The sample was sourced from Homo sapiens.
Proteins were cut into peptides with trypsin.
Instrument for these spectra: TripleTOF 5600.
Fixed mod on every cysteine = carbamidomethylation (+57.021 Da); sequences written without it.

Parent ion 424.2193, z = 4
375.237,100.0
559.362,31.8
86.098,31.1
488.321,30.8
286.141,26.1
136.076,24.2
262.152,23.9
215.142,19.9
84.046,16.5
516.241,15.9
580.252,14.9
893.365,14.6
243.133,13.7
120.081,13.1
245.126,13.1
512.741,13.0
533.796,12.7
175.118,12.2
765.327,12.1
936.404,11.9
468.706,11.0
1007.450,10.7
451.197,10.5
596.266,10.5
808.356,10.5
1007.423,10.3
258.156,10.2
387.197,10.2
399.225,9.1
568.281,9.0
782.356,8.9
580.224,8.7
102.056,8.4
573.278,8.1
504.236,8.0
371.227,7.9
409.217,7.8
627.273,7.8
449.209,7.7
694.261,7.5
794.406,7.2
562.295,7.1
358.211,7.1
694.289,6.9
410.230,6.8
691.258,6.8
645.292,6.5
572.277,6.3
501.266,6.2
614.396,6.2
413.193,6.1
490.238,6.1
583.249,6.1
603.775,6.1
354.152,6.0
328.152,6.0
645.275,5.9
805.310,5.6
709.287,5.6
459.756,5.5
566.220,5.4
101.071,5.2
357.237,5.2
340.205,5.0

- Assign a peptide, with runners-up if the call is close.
  LESEHPDQAQAILSR
Confidence in the match: secure

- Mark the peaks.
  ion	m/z
immonium E-H2O	84.046
immonium L/I	86.098
immonium Q	101.071
immonium E	102.056
y1	175.118
a2	215.142
b2	243.133
y2-NH3	245.126
y2	262.152
y3-H2O	357.237
y3-NH3	358.211
y7-NH3++	371.227
y3	375.237
SEHP internal	451.197
b8++	468.706
y4	488.321
y9++	501.266
b9++	504.236
y5	559.362
a5	568.281
b5	596.266
b11++	603.775
y14-NH3++	782.356
b7	808.356
b8	936.404
b9	1007.450

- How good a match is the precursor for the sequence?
  The computed m/z is 424.2181; the error is therefore +2.9 ppm.

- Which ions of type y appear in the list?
  y1, y2, y3, y4, y5 and y9.

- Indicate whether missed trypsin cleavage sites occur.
  It has none.